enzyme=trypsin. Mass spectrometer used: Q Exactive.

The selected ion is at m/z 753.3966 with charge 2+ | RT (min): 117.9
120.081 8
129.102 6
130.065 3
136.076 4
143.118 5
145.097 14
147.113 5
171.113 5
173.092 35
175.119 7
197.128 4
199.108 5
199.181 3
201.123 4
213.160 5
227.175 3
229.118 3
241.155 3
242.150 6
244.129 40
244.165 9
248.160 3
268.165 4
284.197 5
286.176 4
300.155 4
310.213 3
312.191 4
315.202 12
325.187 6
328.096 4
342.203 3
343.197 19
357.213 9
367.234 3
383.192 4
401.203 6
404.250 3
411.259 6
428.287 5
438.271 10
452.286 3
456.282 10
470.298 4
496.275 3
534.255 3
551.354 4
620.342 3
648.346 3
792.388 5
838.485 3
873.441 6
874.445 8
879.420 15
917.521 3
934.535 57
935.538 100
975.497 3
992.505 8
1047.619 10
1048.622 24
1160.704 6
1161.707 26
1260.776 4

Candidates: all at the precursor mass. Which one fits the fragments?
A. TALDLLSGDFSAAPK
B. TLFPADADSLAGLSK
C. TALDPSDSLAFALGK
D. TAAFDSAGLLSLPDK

TALDLLSGDFSAAPK, labeled A. The number of matched b and y ions is 10 for A, 2 for B, 4 for C and 3 for D.

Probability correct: 0.99
Matched peaks: 147.113 (y1) | 244.165 (y2) | 315.202 (y3) | 620.342 (y6) | 792.388 (y8) | 879.420 (y9) | 992.505 (y10) | 173.092 (b2) | 286.176 (b3) | 401.203 (b4) | 129.102 (y1-H2O) | 268.165 (b3-H2O) | 383.192 (b4-H2O) | 496.275 (b5-H2O) | 145.097 (a2) | 300.155 (internal ALD) | 342.203 (internal LDL) | 120.081 (imm(F))
Probable second peptide in the scan: TAAVLLPTTAYILR, 2+, precursor 751.95. Ions: 175.119 (y1) | 244.129 (b3) | 343.197 (b4) | 456.282 (b5) | 934.535 (y8) | 1047.619 (y9) | 1160.704 (y10)